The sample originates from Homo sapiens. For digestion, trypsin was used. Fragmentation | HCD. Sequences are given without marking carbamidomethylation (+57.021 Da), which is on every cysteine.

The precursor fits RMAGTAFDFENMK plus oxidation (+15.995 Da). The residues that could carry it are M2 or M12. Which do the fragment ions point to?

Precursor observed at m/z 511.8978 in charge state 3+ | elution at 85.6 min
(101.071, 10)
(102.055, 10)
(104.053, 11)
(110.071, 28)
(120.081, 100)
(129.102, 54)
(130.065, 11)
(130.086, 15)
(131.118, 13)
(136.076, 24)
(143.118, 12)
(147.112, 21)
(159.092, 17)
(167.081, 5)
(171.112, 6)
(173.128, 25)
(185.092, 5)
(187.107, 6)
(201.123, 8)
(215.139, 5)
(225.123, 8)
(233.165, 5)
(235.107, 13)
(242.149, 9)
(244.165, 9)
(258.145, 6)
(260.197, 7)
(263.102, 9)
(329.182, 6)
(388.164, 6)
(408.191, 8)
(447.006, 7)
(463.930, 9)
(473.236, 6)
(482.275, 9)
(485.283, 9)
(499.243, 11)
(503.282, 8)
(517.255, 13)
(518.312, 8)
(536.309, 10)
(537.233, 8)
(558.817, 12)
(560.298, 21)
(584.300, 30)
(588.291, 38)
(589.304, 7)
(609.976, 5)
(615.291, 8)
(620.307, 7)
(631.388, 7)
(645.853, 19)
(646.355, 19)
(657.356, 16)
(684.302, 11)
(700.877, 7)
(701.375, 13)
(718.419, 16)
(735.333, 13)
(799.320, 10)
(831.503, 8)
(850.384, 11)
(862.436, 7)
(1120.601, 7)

Ion evidence (b5 at 517.255, b6 at 588.291 and b8 at 850.384) fits M12, not M2. The site of modification is M12; the peptide is RMAGTAFDFENM[+15.9949]K.

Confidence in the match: firm
Ion assignments:
y1 147.112
y3 408.191
y4 537.233
y5 684.302
y6 799.320
b5 517.255
b6 588.291
b8 850.384
y1-18 129.102
y1-17 130.086
y4-64 473.236
y5-64 620.307
y6-64 735.333
b5-18 499.243
a6 560.298
imm E 102.055
imm M 104.053
imm F 120.081